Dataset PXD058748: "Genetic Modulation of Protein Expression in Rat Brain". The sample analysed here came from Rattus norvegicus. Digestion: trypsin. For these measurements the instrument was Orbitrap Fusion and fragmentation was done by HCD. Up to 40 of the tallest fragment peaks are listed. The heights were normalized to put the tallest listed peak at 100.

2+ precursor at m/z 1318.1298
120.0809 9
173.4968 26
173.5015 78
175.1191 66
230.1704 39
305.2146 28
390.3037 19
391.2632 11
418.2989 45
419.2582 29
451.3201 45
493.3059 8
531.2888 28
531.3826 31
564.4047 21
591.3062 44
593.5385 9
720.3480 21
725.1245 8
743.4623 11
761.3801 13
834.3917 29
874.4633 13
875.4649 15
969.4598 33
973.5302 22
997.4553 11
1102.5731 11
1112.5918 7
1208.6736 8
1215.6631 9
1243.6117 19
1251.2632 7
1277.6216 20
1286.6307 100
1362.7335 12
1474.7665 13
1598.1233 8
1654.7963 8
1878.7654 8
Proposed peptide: [+304.2071]-NGDENYM[+15.9949]EFLEVLTEQLDR
Assignment confidence: 0.99
Other possibilities: none
Modifications: a TMTpro tag on the N-terminus and oxidation on M7
Calculated monoisotopic mass: 2634.2444 Da
Error: +0.2 ppm
Explained intensity: 43%
Bond coverage: 13 of 18
From protein: Solute carrier family 12 member 5 (Slc12a5, Q63633)
Residues: 1105-1123
Organism: Rattus norvegicus
Order taken from the database: G2-D3, M7-E8, T14-E15, Q16-D18
Peak annotations:
120.0809 9 immonium F
173.4968 26 none
173.5015 78 none
175.1191 66 y(1)
230.1704 39 none
305.2146 28 intact tag
390.3037 19 none
391.2632 11 a(1)
418.2989 45 none
419.2582 29 b(1)
451.3201 45 none
493.3059 8 none
531.2888 28 y(4)
531.3826 31 none
564.4047 21 none
591.3062 44 b(3)
593.5385 9 none
720.3480 21 b(4)
725.1245 8 none
743.4623 11 none
761.3801 13 y(6)
834.3917 29 b(5)
874.4633 13 y(7)
875.4649 15 y(7) 13C
969.4598 33 a(6)
973.5302 22 y(8)
997.4553 11 b(6)
1102.5731 11 y(9)
1112.5918 7 none
1208.6736 8 none
1215.6631 9 y(10)
1243.6117 19 none
1251.2632 7 none
1277.6216 20 none
1286.6307 100 none
1362.7335 12 y(11)
1474.7665 13 none
1598.1233 8 none
1654.7963 8 none
1878.7654 8 none